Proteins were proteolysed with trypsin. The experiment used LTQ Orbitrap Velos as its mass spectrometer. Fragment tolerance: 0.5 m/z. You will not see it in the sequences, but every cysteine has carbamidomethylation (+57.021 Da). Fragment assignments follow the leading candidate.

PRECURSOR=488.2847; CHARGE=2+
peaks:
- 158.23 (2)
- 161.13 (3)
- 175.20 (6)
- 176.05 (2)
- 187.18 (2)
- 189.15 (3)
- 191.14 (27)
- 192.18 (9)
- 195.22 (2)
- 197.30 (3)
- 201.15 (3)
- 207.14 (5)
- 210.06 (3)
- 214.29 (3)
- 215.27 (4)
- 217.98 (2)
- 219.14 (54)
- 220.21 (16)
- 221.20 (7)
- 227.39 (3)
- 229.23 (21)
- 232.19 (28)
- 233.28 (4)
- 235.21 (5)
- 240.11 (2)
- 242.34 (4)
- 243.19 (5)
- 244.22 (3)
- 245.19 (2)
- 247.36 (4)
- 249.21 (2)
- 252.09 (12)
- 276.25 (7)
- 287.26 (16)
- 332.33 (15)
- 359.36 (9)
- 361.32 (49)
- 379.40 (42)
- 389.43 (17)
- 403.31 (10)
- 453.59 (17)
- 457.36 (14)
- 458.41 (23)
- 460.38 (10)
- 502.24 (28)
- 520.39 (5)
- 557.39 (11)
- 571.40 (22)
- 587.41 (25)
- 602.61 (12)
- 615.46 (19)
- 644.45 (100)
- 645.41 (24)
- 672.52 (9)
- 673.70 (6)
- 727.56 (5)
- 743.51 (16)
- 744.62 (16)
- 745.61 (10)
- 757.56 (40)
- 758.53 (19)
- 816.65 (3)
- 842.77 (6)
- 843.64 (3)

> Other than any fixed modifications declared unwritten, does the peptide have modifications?
No modification to report.

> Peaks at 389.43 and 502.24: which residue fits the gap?
The peaks are 112.81 apart, matching leucine or isoleucine (L/I) with residue mass 113.08.

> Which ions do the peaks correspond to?
y1-NH3+ (158.23), y1+ (175.20), a2+ (191.14), b2-H2O+ (201.15), y2-H2O+ (214.29), y2-NH3+ (215.27), b2+ (219.14), y2+ (232.19), b3+ (332.33), y3+ (361.32), y7++ (379.40), b4+ (389.43), y4-NH3+ (457.36), b5+ (502.24), y5+ (587.41), b6+ (615.46), y6+ (644.45), y6+ 13C (645.41), y7+ (757.56), y7+ 13C (758.53)

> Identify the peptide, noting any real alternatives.
AFIGLLEGR - 99%

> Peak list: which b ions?
b2, b3, b4, b5 and b6.

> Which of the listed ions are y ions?
y1, y2, y3, y5, y6 and y7.

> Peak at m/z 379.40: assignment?
m/z 379.40 is y7++: the last 7 residues (IGLLEGR), charge 2+.

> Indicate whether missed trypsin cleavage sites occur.
The peptide contains none.